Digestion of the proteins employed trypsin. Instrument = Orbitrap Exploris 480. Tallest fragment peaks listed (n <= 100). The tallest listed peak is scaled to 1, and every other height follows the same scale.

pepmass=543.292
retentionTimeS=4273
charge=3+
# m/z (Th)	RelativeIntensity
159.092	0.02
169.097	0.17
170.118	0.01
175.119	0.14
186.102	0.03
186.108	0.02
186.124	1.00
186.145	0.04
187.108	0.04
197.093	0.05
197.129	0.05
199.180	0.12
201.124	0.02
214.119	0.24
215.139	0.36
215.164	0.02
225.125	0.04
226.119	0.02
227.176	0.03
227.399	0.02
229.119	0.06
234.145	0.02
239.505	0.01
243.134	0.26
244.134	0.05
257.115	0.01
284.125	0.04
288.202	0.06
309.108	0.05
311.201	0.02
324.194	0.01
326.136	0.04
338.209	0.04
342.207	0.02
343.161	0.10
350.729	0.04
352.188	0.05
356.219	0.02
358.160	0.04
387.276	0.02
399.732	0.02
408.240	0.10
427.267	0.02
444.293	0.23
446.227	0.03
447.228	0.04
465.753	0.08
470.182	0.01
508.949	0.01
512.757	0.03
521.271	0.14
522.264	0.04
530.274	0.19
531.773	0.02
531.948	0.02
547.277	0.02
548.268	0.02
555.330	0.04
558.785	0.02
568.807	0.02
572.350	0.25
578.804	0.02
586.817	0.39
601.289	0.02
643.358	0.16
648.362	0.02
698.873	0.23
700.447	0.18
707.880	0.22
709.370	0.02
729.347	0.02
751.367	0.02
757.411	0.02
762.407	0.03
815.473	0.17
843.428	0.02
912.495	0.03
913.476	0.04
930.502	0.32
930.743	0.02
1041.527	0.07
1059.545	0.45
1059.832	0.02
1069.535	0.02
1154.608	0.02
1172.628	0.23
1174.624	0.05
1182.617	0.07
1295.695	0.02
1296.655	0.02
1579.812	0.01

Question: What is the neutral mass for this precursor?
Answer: 1626.854 Da, calculated as (m/z − 1.00728) × 3.

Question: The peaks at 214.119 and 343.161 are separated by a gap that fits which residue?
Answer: With a residue mass of 129.043, glutamate (E) matches the gap of 129.042.

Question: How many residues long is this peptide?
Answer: Residue count: 14.

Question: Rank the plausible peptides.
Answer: NVEIIEDDKQGVIR
Assignment confidence: firm

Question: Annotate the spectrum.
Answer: 175.119 y1; 288.202 y2; 444.293 y4; 572.350 y5; 700.447 y6; 350.729 y6(2+); 815.473 y7; 408.240 y7(2+); 930.502 y8; 465.753 y8(2+); 1059.545 y9; 530.274 y9(2+); 1172.628 y10; 586.817 y10(2+); 643.358 y11(2+); 707.880 y12(2+); 757.411 y13(2+); 214.119 b2; 343.161 b3; 427.267 y4-17; 555.330 y5-17; 912.495 y8-18; 913.476 y8-17; 1041.527 y9-18; 521.271 y9-18(2+); 1154.608 y10-18; 698.873 y12-18(2+); 197.093 b2-17; 326.136 b3-17; 186.124 a2; 199.180 int. II-28; 201.124 int. VE-28; 215.139 int. EI-28; 225.125 int. EI-18; 227.176 int. II; 229.119 int. VE; 243.134 int. EI; 338.209 int. EII-18; 356.219 int. EII; 358.160 int. IED

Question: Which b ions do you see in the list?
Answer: b2 and b3.